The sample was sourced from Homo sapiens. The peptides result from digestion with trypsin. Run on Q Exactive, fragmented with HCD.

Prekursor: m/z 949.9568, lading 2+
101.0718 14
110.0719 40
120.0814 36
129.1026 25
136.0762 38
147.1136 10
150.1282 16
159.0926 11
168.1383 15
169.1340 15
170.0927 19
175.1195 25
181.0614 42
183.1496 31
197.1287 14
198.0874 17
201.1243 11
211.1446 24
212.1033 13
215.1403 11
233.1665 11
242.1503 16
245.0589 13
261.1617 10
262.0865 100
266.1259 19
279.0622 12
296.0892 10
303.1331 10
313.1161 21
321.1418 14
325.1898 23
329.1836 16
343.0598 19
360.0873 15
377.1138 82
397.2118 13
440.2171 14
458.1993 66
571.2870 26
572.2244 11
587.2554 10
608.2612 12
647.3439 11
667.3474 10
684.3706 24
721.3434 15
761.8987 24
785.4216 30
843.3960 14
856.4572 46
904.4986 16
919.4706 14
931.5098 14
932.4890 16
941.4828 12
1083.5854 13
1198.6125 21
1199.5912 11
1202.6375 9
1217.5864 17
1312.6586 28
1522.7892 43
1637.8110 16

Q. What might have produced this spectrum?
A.
1. NM[Oxidation]DPLNDNIATLLHQSS (99%)

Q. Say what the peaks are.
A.
262.0865 → b2
377.1138 → b3
458.1993 → y4
856.4572 → y8
1522.7892 → y14
110.0719 → imm. H
183.1496 → int(PL-CO)
785.4216 → y7
1312.6586 → y12
571.2870 → y5
684.3706 → y6
761.8987 → y14²⁺
211.1446 → int(PL)
325.1898 → int(PLN)
1198.6125 → y11
313.1161 → b3-CH4SO
266.1259 → int(HQ)
198.0874 → b2-CH4SO
1637.8110 → y15
360.0873 → b3-NH3
101.0718 → imm. Q
321.1418 → y3
197.1287 → int(TL-H2O)
440.2171 → int(DPLN)
1083.5854 → y10
245.0589 → b2-NH3
215.1403 → int(TL)
667.3474 → y6-NH3
303.1331 → y3-H2O
587.2554 → b5

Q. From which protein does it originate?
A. Myosin-9 (MYH9, P35579), residues 588 to 604.

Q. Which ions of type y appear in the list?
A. y3, y4, y5, y6, y7, y8, y10, y11, y12, y14 and y15.